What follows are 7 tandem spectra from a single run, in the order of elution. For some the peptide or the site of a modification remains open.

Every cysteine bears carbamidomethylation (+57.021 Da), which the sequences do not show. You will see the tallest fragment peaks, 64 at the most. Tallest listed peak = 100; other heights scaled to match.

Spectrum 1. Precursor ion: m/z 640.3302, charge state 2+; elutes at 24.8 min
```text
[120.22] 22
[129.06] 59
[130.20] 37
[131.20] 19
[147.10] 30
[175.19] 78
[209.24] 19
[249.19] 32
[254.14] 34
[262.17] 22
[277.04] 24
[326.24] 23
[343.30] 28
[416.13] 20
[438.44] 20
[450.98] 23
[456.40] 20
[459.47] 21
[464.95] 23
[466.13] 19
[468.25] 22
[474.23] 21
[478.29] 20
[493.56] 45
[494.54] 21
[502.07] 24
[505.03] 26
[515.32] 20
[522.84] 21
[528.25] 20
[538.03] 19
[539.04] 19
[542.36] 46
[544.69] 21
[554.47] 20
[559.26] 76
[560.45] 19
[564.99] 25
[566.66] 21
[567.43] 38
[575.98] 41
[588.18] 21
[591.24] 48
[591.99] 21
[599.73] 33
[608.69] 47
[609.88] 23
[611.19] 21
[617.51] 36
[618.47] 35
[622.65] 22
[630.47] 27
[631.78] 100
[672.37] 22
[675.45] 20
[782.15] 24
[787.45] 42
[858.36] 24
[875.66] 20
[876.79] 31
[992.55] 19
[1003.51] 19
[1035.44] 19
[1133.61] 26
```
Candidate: unassigned

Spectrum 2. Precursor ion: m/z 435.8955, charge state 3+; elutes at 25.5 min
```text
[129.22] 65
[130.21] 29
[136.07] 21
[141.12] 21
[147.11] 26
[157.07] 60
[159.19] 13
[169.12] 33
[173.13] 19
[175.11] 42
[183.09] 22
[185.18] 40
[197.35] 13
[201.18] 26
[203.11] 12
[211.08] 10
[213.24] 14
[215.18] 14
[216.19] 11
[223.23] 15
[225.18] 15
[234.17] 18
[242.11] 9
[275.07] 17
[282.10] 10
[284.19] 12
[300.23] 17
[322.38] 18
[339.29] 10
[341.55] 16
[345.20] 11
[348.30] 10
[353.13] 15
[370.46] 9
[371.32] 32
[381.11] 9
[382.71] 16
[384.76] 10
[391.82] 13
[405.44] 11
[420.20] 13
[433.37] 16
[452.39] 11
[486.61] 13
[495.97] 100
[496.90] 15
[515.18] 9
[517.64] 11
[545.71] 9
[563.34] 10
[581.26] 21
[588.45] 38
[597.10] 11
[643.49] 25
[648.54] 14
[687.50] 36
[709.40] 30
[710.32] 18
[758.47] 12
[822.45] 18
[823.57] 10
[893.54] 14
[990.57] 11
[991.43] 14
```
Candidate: ISDPAIKESMSK
Confidence in the match: near certain, 99%
Not ruled out: none in contention
Fragment matches: y1 147.11; a2 173.13; b2-H2O or y3^2 183.09; b2 201.18; y2 234.17; y9^2 495.97; y5 581.26; y11^2 597.10; y6 709.40; y6 isotope 710.32; y7 822.45; y7 isotope 823.57; y8 893.54; y9 990.57

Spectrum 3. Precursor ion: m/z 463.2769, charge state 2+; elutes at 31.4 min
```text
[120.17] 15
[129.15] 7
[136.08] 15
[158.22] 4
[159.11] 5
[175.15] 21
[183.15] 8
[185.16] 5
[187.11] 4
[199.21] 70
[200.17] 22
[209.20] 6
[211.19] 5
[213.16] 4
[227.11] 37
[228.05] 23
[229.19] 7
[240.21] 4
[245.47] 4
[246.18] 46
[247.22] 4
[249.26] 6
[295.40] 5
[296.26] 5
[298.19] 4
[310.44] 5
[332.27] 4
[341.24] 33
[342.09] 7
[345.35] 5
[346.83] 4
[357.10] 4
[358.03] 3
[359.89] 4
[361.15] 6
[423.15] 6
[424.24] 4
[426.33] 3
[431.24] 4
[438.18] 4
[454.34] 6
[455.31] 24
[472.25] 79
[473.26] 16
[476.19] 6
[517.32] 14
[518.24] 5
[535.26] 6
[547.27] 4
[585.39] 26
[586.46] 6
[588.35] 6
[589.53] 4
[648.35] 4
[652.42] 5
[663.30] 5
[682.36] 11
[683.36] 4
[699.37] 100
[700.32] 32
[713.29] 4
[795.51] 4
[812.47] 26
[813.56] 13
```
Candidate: ILNIPEAR
Confidence in the match: very likely, 95%
Not ruled out: none in contention
Fragment matches: y1 175.15; a2 199.21; b2-H2O 209.20; b2 227.11; y2 246.18; b3 341.24; a4 426.33; y4 472.25; y4 isotope 473.26; y5 585.39; y5 isotope 586.46; a6 652.42; b6-NH3 663.30; y6-NH3 682.36; y6-NH3 isotope 683.36; y6 699.37; y6 isotope 700.32; y7-NH3 795.51; y7 812.47; y7 isotope 813.56

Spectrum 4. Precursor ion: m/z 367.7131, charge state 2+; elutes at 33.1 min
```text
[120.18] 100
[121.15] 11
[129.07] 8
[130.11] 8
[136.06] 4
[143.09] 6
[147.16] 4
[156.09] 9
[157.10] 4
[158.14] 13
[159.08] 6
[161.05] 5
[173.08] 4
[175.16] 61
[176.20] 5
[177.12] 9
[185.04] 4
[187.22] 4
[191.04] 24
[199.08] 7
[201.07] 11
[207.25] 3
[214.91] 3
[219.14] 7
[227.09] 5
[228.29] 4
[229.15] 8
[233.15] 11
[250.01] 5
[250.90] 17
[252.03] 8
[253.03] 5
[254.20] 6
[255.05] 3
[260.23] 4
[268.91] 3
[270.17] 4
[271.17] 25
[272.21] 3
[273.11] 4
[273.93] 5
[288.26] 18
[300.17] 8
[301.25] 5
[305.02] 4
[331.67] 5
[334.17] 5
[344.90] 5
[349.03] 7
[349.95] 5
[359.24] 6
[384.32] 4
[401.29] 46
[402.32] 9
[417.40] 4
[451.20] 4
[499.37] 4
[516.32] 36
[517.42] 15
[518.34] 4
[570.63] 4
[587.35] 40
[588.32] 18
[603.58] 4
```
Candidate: unidentified

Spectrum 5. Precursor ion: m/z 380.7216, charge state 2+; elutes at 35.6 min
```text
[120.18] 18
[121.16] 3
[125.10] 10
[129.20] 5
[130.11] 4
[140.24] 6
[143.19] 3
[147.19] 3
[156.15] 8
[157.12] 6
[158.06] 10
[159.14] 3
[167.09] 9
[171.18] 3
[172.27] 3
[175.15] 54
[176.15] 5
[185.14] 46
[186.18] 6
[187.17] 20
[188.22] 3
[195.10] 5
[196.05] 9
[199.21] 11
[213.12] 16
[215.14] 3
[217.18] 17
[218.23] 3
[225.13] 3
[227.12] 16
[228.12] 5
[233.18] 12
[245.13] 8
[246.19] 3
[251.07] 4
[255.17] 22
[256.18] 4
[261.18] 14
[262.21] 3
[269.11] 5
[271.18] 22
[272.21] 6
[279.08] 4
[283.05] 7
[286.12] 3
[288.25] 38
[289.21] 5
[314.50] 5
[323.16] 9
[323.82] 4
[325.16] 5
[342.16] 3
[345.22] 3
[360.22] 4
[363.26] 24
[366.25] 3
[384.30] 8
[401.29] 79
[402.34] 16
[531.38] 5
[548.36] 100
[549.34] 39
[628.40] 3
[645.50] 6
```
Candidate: no peptide assigned

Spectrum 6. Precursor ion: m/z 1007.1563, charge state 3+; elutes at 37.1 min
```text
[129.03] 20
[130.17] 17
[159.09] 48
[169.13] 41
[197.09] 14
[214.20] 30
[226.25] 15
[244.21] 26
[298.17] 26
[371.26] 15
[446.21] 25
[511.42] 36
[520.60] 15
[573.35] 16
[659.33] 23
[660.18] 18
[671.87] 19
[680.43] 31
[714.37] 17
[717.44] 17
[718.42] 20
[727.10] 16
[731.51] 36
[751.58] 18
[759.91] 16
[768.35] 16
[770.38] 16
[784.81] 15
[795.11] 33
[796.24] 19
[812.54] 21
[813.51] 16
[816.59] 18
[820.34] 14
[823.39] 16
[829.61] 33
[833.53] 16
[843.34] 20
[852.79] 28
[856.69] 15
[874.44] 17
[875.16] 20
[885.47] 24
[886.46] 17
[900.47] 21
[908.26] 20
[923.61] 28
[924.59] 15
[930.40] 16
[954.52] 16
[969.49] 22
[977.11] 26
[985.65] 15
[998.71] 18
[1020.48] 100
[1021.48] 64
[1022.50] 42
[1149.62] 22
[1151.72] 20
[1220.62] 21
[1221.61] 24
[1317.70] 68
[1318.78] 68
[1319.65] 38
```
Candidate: QLETTNVSLKESDAWPAEPQDAYGLEK
Confidence in the match: very likely, 90%
Not ruled out: none in contention
Protein's organism: Arabidopsis thaliana
Fragment matches: imm. W 159.09; a2 214.20; b3 371.26; y4 446.21; b5 573.35; y12^2 or a6 659.33; y6 680.43; b13-H2O^2 714.37; b7-H2O 768.35; y7 795.11; y7 isotope 796.24; y22^3 816.59; b16^2 900.47; y8 923.61; y8 isotope 924.59; b9-NH3 969.49; y9 1020.48; y9 isotope 1021.48; y10 1149.62; y11 1220.62; y12 1317.70; y12 isotope 1318.78

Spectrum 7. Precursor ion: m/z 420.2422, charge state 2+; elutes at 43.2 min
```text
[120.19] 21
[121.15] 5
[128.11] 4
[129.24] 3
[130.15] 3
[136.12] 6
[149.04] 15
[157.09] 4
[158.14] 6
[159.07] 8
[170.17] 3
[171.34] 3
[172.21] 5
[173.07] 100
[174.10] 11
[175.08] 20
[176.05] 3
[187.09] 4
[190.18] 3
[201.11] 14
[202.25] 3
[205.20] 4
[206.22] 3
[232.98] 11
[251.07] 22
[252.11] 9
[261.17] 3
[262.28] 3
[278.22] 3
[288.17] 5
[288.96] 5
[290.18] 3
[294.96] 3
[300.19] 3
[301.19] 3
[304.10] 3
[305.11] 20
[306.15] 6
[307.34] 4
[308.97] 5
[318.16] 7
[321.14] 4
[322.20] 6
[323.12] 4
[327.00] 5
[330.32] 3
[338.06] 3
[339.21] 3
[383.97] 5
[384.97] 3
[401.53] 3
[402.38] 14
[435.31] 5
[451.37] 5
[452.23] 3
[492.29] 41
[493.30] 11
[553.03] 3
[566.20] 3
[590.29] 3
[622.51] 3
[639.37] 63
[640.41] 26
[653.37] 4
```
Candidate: SLFGIFR
Confidence in the match: very likely, 90%
Not ruled out: none in contention
Fragment matches: imm. F 120.19; y1-H2O 157.09; y1-NH3 158.14; a2 173.07; y1 175.08; b2 201.11; y2-NH3 305.11; y2 322.20; y3 435.31; y4 492.29; y4 isotope 493.30; y5 639.37; y5 isotope 640.41

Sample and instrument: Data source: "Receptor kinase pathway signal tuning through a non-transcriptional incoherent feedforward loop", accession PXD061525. The sample analysed here came from Arabidopsis thaliana. The study asks how CLE45 peptide signalling through the receptor kinase BAM3 regulates its downstream effector MAKR5 in Arabidopsis vascular development. MAKR5-GFP was immunoprecipitated from wild-type or bam3-2 backgrounds after mock or CLE45 treatment in three experiments (roots, seedlings, VISUAL-assay cotyledons). Interactors and MAKR5 phosphorylation were analysed by LC-MS/MS. Sample conditions: treatment: mock; material: seedlings; time: 2 h treatment; extract: anti-GFP immunoprecipitate, MAKR5 gel band 60-100 kDa. Protein cleavage by trypsin. Instrument for these spectra: Orbitrap Fusion. Fragment tolerance: 0.5 m/z.